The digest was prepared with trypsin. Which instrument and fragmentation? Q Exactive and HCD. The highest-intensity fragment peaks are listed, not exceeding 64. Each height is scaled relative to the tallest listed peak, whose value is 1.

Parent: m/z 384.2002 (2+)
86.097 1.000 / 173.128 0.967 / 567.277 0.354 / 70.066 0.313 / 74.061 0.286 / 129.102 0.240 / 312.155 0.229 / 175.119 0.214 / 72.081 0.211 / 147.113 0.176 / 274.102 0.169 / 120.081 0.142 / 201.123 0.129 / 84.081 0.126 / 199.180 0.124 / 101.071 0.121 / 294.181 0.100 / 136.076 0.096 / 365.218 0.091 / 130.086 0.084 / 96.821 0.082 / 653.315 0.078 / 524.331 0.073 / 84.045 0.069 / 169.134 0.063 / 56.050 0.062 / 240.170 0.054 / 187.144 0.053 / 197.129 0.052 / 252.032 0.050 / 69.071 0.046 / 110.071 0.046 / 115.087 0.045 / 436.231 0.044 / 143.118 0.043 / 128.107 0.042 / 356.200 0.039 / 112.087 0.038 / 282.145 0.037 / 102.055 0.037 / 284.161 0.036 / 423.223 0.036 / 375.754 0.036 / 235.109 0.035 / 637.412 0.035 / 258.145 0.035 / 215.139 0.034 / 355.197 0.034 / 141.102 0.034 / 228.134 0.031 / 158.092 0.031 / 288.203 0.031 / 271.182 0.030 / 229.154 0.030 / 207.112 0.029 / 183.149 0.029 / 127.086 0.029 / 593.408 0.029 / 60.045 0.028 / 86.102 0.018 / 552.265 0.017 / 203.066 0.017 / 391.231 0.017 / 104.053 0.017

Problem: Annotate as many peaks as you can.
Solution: 60.05 -> immonium S; 72.08 -> immonium V; 74.06 -> a1; 84.08 -> immonium K-NH3; 120.08 -> immonium F; 129.10 -> y1-H2O; 130.09 -> y1-NH3; 147.11 -> y1; 173.13 -> a2; 201.12 -> b2; 274.10 -> internal SDA; 294.18 -> y2; 365.22 -> y3; 567.28 -> y5

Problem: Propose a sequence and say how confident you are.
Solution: TVSDAFK (strong, 90%)

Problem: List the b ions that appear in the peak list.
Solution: b2.

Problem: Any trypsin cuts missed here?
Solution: None were missed.